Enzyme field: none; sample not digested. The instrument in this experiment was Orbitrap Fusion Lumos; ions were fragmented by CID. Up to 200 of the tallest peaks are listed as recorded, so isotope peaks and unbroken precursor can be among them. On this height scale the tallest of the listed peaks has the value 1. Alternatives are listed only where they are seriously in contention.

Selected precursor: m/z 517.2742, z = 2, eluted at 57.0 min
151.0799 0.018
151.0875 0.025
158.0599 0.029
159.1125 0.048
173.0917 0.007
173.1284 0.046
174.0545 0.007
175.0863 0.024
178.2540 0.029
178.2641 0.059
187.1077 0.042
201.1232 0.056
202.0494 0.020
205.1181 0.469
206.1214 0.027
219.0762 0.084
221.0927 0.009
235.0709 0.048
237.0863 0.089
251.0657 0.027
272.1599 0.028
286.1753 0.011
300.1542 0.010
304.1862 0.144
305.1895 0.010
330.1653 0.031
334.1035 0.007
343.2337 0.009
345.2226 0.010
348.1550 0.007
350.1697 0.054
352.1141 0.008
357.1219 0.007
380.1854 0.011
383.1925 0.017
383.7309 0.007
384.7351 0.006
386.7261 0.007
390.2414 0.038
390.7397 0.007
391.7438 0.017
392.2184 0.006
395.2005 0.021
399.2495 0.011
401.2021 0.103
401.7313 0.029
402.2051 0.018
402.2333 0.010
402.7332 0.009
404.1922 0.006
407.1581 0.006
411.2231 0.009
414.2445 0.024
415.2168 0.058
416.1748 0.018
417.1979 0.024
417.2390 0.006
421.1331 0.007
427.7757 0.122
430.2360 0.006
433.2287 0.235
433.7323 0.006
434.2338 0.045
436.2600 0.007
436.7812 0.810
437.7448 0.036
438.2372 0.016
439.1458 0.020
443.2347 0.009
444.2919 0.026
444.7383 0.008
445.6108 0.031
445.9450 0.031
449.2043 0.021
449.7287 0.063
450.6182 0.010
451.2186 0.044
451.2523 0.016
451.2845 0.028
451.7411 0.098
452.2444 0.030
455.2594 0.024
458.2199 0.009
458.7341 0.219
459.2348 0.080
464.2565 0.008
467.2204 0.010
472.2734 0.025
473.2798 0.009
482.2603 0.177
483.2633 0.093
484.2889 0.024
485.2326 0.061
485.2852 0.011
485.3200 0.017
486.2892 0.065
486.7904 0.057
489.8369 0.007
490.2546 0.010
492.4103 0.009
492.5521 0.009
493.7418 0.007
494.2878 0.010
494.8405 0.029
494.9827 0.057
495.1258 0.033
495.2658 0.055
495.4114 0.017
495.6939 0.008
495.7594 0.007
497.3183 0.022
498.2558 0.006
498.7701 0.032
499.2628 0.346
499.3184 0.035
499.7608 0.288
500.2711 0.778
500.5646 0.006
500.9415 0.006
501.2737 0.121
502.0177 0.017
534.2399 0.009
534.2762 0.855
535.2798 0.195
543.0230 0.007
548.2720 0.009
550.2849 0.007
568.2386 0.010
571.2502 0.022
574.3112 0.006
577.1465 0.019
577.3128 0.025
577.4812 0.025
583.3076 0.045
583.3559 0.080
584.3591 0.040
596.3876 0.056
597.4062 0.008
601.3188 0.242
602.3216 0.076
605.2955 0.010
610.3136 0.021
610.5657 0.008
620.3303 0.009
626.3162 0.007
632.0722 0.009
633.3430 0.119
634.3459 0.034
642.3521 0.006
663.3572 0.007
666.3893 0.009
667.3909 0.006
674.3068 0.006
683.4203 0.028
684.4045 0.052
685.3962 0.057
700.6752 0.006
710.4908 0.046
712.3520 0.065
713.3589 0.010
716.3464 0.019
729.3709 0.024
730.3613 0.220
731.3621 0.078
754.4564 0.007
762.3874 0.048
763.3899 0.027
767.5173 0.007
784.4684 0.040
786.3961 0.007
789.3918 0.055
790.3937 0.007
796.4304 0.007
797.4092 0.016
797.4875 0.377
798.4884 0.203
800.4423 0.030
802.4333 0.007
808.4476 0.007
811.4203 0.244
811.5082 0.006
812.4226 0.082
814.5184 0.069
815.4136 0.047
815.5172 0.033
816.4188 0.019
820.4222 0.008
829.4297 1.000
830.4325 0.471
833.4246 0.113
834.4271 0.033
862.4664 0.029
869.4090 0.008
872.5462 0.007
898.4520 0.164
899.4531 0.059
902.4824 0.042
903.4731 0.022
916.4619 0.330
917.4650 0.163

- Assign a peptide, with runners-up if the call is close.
  TVAEVTEVSV
Conf.: 99%

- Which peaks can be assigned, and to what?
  [(173.1284, "a2"), (187.1077, "y2-H2O"), (201.1232, "b2"), (205.1181, "y2"), (206.1214, "y2 M+1"), (272.1599, "b3"), (286.1753, "y3-H2O"), (300.1542, "VAE internal"), (304.1862, "y3"), (305.1895, "y3 M+1"), (330.1653, "EVT internal"), (383.1925, "b4-H2O"), (401.2021, "b4"), (402.2051, "b4 M+1"), (415.2168, "y4-H2O"), (417.1979, "TEVS internal"), (433.2287, "y4"), (434.2338, "y4 M+1"), (472.2734, "a5"), (473.2798, "a5 M+1"), (482.2603, "b5-H2O"), (483.2633, "b5-H2O M+1"), (500.2711, "b5"), (501.2737, "b5 M+1"), (534.2762, "y5"), (535.2798, "y5 M+1"), (583.3076, "b6-H2O"), (601.3188, "b6"), (602.3216, "b6 M+1"), (633.3430, "y6"), (634.3459, "y6 M+1"), (712.3520, "b7-H2O"), (713.3589, "b7-H2O M+1"), (730.3613, "b7"), (731.3621, "b7 M+1"), (762.3874, "y7"), (763.3899, "y7 M+1"), (811.4203, "b8-H2O"), (812.4226, "b8-H2O M+1"), (815.4136, "y8-H2O"), (816.4188, "y8-H2O M+1"), (829.4297, "b8"), (830.4325, "b8 M+1"), (833.4246, "y8"), (834.4271, "y8 M+1"), (898.4520, "b9-H2O"), (899.4531, "b9-H2O M+1"), (916.4619, "b9"), (917.4650, "b9 M+1")]

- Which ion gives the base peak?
  Identity of m/z 829.4297: b8 - the first 8 residues (TVAEVTEV), charge 1+.

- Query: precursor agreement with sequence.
  That is an error of -0.1 ppm, since the calculated m/z is 517.2742.

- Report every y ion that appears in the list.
  y2, y3, y4, y5, y6, y7 and y8.